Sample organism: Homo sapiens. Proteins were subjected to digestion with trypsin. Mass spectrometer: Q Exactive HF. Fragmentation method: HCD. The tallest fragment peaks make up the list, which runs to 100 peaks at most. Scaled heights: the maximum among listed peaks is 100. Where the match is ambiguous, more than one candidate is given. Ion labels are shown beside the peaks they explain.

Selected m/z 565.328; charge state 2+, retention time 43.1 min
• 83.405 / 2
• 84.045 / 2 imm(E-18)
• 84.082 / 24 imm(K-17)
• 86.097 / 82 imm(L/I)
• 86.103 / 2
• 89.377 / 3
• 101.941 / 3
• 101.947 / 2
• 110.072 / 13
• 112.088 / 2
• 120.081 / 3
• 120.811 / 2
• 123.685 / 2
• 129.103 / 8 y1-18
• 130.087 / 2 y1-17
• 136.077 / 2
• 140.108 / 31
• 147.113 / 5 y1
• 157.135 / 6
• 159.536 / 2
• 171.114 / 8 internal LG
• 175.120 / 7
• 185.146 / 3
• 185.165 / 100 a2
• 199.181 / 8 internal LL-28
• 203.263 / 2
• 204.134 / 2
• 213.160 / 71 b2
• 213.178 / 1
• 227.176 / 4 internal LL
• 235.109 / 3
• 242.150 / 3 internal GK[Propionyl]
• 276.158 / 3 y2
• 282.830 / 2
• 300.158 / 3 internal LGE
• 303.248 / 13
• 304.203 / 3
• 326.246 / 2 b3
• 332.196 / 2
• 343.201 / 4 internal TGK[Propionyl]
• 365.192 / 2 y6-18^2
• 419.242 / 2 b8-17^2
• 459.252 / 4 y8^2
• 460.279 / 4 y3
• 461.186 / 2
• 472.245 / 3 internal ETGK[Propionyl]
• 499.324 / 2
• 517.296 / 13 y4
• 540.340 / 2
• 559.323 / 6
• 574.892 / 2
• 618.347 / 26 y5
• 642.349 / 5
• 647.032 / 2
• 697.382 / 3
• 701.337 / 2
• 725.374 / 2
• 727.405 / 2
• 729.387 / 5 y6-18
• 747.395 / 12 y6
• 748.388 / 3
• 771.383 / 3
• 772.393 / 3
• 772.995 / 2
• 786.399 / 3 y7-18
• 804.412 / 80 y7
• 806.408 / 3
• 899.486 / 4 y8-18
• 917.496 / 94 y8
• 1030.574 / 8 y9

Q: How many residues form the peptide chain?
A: Residues: 10.

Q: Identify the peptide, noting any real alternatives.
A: VLLGETGK[Propionyl]EK (strong)

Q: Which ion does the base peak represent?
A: What appears at m/z 185.165 is a2, namely the first 2 residues (VL), charge 1+, minus CO.